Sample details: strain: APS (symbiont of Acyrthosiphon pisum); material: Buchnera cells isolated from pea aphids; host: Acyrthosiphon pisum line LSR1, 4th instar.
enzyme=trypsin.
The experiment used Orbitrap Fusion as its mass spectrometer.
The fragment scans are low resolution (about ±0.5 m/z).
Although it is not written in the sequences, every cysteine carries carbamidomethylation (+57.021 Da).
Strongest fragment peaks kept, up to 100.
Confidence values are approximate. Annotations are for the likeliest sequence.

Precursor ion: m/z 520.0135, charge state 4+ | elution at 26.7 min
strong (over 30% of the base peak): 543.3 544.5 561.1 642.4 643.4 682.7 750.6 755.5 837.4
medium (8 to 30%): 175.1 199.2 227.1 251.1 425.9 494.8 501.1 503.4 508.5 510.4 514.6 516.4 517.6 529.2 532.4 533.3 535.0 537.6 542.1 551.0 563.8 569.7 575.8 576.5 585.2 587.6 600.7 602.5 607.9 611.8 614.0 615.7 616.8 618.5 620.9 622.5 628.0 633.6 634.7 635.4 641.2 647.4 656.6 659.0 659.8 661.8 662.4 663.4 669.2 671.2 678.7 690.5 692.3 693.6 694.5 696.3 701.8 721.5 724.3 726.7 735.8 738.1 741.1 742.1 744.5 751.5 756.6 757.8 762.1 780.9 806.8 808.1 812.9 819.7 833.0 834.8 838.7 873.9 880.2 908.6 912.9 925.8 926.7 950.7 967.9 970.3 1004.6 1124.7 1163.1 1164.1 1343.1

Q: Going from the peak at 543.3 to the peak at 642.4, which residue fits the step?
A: The match is valine (V): gap 99.1, residue mass 99.1.

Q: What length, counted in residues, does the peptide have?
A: Residues: 19.

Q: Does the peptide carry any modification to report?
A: No modifications to list.

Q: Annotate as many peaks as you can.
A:
* 175.1 = y1
* 516.4 = y4
* 750.6 = y6
* 837.4 = y7
* 532.4 = y9^2+
* 561.1 = y10^2+
* 618.5 = y11^2+
* 543.3 = b5
* 642.4 = b6
* 755.5 = b7
* 620.9 = b12^2+
* 635.4 = y5-H2O or b18^3+
* 643.4 = b6 iso1
* 751.5 = y6 iso1
* 756.6 = b7 iso1

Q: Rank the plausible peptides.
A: VDRGDVISDGPESPHDILR - 99%

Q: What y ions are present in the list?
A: y1, y4, y6, y7, y9, y10 and y11.

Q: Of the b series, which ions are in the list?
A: b5, b6, b7 and b12.

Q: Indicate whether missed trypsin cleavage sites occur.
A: 1 altogether: after R3.

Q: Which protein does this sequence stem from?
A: DNA-directed RNA polymerase subunit beta' (rpoC, P57145), residues 1204 to 1222.